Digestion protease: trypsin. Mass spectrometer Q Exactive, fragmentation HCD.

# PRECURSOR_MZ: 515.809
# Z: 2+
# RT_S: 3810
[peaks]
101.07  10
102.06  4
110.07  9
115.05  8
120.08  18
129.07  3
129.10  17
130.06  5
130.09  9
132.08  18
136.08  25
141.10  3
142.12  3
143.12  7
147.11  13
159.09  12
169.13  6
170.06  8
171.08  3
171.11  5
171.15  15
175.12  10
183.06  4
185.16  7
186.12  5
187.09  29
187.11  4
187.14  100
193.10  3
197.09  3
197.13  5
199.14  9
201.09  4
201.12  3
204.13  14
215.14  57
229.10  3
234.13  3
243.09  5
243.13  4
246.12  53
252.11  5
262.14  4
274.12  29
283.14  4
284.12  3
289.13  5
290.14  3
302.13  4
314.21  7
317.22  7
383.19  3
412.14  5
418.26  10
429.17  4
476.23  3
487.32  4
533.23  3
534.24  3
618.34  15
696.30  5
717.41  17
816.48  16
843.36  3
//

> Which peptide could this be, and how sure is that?
- TLVVAETLGK [very high, 99%]

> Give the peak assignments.
- E immonium, 102.06
- y1-H2O+, 129.10
- y1-NH3+, 130.09
- y1+, 147.11
- y2-H2O+, 186.12
- y2-NH3+, 187.11
- a2+, 187.14
- b2-H2O+, 197.13
- y2+, 204.13
- b2+, 215.14
- internal AET-H2O, 284.12
- internal AET, 302.13
- b3+, 314.21
- y3+, 317.22
- y4+, 418.26
- y6+, 618.34
- y7+, 717.41
- y8+, 816.48

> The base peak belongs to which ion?
The peak at m/z 187.14 is the ion a2+, which here means the first 2 residues (TL), charge 1+, minus CO.

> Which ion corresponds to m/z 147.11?
The peak at m/z 147.11 is y1+: the last residue (K), charge 1+.

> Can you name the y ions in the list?
y1, y2, y3, y4, y6, y7 and y8.

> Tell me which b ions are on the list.
b2 and b3.